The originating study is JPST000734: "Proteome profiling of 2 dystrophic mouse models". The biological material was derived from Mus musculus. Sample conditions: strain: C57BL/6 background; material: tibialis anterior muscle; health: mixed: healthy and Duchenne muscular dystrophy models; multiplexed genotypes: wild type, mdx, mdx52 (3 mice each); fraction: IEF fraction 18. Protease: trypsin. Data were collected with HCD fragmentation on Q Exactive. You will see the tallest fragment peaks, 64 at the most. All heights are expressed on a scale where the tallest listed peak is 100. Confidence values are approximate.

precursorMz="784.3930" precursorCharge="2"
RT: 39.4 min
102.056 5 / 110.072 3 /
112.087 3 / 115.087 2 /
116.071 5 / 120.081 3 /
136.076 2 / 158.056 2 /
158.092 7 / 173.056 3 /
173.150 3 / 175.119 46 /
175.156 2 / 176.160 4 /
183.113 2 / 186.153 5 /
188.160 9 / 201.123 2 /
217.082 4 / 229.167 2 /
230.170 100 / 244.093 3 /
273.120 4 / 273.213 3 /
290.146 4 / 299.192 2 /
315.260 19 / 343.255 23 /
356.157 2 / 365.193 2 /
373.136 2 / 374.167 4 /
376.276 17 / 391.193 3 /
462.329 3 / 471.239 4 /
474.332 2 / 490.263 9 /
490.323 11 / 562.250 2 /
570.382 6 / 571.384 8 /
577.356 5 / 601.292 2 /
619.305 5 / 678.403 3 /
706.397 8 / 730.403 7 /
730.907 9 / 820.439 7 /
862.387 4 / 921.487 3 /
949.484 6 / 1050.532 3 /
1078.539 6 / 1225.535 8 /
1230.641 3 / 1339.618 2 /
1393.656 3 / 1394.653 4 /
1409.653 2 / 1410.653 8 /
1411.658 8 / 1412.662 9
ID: (+229.16)-IFSENEEVTDR
Est. probability: 0.99
Next best: none found
Chemical formula: C64[13C]4H107N16[15N]O25
Theoretical neutral mass: 1566.7729 Da
Precursor mass error: -0.9 ppm
Cleavages seen: 10 of 10
Source protein: Sarcoplasmic/endoplasmic reticulum calcium ATPase 1 (Atp2a1, Q8R429)
Residues: 641-651
Species: Mus musculus
Peptide ends: one end was not made by the enzyme
Order taken from the database: none
Ions assigned: 175.119 (y(1)), 290.146 (y(2)), 391.193 (y(3)), 490.263 (y(4)), 619.305 (y(5)), 862.387 (y(7)), 1225.535 (y(10)), 343.255 (b(1)), 490.323 (b(2)), 577.356 (b(3)), 706.397 (b(4)), 820.439 (b(5)), 949.484 (b(6)), 158.092 (y(1)-NH3), 273.120 (y(2)-NH3), 374.167 (y(3)-NH3), 601.292 (y(5)-H2O), 315.260 (a(1)), 462.329 (a(2)), 678.403 (a(4)), 921.487 (a(6)), 183.113 (int VT-H2O), 201.123 (int VT), 217.082 (int SE), 244.093 (int EN), 373.136 (int ENE), 102.056 (imm. E), 112.087 (imm. R-NH3), 120.081 (imm. F), 230.170 (cleaved tag)